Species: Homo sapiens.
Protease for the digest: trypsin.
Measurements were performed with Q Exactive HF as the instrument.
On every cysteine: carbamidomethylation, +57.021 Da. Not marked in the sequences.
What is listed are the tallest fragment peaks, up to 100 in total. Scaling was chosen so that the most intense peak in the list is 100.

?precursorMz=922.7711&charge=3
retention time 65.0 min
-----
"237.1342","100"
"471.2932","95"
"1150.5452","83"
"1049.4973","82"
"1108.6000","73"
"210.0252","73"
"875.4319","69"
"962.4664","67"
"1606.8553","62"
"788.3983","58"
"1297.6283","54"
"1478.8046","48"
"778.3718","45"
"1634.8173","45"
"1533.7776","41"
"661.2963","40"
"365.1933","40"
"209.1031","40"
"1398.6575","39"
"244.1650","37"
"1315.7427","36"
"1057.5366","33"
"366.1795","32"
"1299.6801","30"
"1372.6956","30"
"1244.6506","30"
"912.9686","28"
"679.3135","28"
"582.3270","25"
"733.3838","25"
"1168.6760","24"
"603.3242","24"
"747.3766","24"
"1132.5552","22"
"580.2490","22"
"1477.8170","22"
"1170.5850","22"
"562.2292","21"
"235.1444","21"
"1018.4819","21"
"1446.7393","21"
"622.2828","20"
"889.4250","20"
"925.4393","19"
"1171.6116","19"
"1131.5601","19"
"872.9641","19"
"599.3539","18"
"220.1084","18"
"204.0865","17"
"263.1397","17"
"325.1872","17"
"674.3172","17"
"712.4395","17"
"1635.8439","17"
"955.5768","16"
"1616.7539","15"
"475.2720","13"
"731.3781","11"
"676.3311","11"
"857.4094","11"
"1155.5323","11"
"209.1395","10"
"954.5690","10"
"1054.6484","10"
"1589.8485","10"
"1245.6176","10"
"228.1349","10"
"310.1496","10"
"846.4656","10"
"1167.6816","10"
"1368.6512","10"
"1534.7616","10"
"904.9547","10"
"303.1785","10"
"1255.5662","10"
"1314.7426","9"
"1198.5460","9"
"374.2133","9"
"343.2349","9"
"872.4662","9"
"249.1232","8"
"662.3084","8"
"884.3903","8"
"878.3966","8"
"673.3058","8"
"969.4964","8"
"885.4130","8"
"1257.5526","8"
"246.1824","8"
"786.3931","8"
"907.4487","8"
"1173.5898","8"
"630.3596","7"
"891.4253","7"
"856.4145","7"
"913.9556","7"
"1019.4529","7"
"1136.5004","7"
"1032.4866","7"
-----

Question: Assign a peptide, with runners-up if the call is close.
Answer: SGKDYAGVFSDAGLTFTSSSGQQTAQR
Match probability: 99%

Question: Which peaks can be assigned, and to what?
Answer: 303.1785 y2, 374.2133 y3, 603.3242 y5, 731.3781 y6, 788.3983 y7, 875.4319 y8, 962.4664 y9, 1049.4973 y10, 1150.5452 y11, 1297.6283 y12, 1398.6575 y13, 622.2828 b6, 679.3135 b7, 778.3718 b8, 925.4393 b9, 1198.5460 b12, 1255.5662 b13, 1368.6512 b14, 1616.7539 b16, 1018.4819 b21^2, 857.4094 y8-H2O, 1032.4866 y10-NH3, 1132.5552 y11-H2O, 747.3766 y14-H2O^2, 661.2963 b7-H2O, 907.4487 b9-H2O, 228.1349 int(AGV)

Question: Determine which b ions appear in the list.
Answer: b6, b7, b8, b9, b12, b13, b14, b16 and b21.